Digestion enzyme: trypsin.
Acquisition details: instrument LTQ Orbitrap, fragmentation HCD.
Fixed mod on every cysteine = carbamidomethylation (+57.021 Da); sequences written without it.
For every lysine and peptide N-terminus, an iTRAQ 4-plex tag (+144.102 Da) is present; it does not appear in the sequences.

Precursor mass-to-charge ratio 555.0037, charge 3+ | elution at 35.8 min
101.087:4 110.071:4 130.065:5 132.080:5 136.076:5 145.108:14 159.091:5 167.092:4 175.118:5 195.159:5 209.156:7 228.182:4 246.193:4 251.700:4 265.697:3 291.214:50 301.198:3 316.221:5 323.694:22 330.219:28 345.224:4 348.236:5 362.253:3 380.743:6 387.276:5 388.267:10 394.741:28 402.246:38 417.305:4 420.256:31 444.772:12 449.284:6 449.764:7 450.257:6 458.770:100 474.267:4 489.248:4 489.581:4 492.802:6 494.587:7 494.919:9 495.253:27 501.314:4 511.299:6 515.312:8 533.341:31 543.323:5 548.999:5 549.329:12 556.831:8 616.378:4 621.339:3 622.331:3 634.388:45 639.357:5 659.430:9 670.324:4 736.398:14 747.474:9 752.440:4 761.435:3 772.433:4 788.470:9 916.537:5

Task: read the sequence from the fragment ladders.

From precursor m/z 555.0037 and charge 3+, the neutral mass comes to 1661.989 Da.

Here is the y series, read from the C-terminus and starting from water plus a proton (19.018):
y1 291.214: +272.196 = K(+144.10)
y2 420.256: +129.042 = E
y3 533.341: +113.085 = L/I
y4 634.388: +101.047 = T
y5 747.474: +113.086 = L/I
How far from the last y ion to MH+? 915.52 = an open gap

Beginning at a proton (1.007), read the b ions from the N-terminus:
b1 417.305: +416.298 = K(+144.10) with the terminal +144.10
b3 659.430: +242.125 = tentatively E + L/I, order unknown
b4 788.470: +129.040 = E
b5 916.537: +128.067 = Q

That gives K{242.125}EQLTLEK; these steps do not settle the rest. L stands for leucine or isoleucine, which have the same mass.

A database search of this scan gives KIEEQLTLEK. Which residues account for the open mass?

The gap of 242.125 is IE, calculated 242.127.
Total: 1661.993 Da calculated, 1661.989 Da from the precursor.

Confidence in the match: secure
Fragment matches: 291.214 [y1], 420.256 [y2], 533.341 [y3], 634.388 [y4], 747.474 [y5], 417.305 [b1], 209.156 [b1(2+)], 265.697 [b2(2+)], 659.430 [b3], 330.219 [b3(2+)], 788.470 [b4], 394.741 [b4(2+)], 916.537 [b5], 458.770 [b5(2+)], 515.312 [b6(2+)], 402.246 [y2-H2O], 616.378 [y4-H2O], 449.764 [b5-H2O(2+)], 450.257 [b5-NH3(2+)], 556.831 [b7-H2O(2+)], 548.999 [precursor-H2O(3+)], 549.329 [precursor-NH3(3+)], 145.108 [intact tag]